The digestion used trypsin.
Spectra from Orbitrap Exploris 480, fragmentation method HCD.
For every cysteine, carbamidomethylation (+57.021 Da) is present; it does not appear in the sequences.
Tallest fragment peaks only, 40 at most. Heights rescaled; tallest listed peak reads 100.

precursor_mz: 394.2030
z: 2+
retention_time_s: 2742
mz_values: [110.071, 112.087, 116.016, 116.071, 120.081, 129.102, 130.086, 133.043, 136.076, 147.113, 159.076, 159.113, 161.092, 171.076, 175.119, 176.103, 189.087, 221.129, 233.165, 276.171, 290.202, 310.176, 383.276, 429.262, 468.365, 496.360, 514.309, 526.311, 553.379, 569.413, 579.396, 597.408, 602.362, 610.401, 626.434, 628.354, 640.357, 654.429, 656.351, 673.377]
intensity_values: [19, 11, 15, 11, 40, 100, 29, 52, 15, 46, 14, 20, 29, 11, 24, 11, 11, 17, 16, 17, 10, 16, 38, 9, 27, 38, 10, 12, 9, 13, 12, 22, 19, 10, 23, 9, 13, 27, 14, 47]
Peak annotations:
- 310.176: y2
- 189.087: b2
- 171.076: b2-H2O
- 161.092: a2
- 120.081: imm. F
- 136.076: imm. Y
Interpretation: TSAAFKY
P(correct): 0.80
Also possible: none found
Observed mass: 786.391 Da